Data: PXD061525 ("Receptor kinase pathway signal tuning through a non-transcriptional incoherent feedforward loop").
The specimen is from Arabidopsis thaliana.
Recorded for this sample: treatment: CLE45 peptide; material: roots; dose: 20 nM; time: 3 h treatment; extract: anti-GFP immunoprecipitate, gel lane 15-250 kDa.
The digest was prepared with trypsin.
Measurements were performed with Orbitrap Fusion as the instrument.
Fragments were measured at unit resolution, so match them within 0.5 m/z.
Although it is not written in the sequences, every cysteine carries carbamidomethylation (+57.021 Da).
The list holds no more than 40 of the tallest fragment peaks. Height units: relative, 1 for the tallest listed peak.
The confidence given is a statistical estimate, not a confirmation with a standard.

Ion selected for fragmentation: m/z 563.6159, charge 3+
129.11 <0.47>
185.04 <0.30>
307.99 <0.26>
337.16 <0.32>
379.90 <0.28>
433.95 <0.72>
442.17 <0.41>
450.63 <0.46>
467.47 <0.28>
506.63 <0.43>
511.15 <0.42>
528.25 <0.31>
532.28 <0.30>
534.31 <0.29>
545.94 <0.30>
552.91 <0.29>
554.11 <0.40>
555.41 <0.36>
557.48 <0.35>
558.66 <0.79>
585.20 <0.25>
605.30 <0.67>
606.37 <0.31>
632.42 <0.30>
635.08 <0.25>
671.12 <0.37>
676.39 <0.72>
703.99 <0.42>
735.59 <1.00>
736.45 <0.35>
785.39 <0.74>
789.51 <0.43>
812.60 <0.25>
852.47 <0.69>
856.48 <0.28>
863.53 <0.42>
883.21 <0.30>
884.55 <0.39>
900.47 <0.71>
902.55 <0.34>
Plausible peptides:
#1 KKQEEDAAIAAEEEK: 90%
Formula: C70H117N19O29; Theoretical neutral mass: 1687.8265 Da; Precursor mass error: -0.3 ppm; Matched intensity: 26%; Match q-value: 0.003; Stretches of unproven order: K1-D6, E12-K15
What each peak is: 676.39 (y6); 900.47 (b8); 605.30 (y5); 129.11 (y1-H2O or b2 2+); 450.63 (b8 2+); 789.51 (y7); 606.37 (y5 isotope); 534.31 (y4); 379.90 (b6 2+)